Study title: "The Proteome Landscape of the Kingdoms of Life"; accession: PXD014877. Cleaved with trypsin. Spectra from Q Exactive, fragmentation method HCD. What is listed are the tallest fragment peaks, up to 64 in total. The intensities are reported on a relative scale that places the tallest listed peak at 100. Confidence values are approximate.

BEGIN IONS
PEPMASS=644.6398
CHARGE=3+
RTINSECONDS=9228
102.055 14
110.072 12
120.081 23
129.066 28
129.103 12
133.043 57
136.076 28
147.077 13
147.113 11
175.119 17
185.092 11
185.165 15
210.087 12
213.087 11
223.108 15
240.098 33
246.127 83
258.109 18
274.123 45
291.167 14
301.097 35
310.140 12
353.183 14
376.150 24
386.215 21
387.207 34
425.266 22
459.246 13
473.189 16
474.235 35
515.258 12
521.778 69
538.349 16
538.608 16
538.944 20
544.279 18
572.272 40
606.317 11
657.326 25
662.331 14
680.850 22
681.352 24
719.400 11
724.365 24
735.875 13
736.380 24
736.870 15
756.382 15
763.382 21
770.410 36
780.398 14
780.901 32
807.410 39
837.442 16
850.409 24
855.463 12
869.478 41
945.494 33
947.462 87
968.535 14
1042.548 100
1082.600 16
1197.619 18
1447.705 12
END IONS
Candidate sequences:
1) ASC[Carbamidomethyl]PPDYVPPEIFHFR, probability 90%
PTMs: carbamidomethylation on C3
Molecular formula: C90H126N22O24S
Intensity explained: 36%
Backbone bonds with an ion: 7 of 15
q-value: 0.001
Precursor neutral mass: 1930.898 Da
Cleavage: one end was not made by the enzyme
Fragment annotation: 102.06 -> Imm-E | 110.07 -> Imm-H | 120.08 -> Imm-F | 133.04 -> Imm-C(cam) | 136.08 -> Imm-Y | 175.12 -> y1 | 301.10 -> b3-18 | 310.14 -> internal PPD | 376.15 -> internal PDY | 459.25 -> y3 | 521.78 -> y8^2 | 538.61 -> y13^3 | 538.94 -> y13^3 iso1 | 572.27 -> internal PPDYV | 606.32 -> y4 | 719.40 -> y5 | 807.41 -> y13^2 | 945.49 -> y7 | 1042.55 -> y8